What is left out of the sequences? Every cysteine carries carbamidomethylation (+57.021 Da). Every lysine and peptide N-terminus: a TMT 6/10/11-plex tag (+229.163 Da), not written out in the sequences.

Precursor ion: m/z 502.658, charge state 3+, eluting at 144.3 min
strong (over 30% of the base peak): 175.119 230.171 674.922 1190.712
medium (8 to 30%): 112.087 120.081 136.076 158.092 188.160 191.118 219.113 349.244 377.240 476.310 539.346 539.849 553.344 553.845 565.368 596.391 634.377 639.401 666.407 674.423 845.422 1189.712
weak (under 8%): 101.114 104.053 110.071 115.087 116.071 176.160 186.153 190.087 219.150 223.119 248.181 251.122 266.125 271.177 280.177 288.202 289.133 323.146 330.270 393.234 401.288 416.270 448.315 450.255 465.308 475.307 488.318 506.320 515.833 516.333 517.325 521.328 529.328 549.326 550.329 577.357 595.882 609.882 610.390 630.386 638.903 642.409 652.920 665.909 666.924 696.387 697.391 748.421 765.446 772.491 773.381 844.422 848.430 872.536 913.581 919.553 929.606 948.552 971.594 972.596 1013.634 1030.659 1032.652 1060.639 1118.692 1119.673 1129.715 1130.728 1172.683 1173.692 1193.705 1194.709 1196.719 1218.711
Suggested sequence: FVTGNKILR (very high, 99%)
Modifications: only the fixed ones
Chemical formula: C64[13C]8H122N16[15N]2O16
Theoretical neutral mass: 1504.9495 Da
Share of listed intensity explained: 42%
Backbone bonds with an ion: 8 of 8
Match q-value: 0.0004
Species: Mus musculus
What each peak is: 230.171: cleaved tag, 175.119: y1, 120.081: imm(F), 553.845: b6²⁺ M+1, 553.344: b6²⁺, 377.240: b1, 476.310: b2, 112.087: imm(R-NH3), 565.368: y8²⁺, 158.092: y1-NH3, 349.244: a1, 634.377: b4, 1030.659: y7, 288.202: y2, 577.357: b3, 748.421: b5, 609.882: b7²⁺, 271.177: y2-NH3, 401.288: y3, 515.833: y7²⁺, 929.606: y6, 448.315: a2, 1013.634: y7-NH3, 529.328: internal-GNK, 465.308: y6²⁺

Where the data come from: The sample was sourced from Mus musculus. Conditions of this sample: strain: C3H/10T1/2; material: cell lysate; extract: 4xS1m aptamer RNA pulldown, RNase A eluate. Peptides were generated by digestion with trypsin. The fragmentation method was HCD, and the measurements were made on LTQ Orbitrap Elite.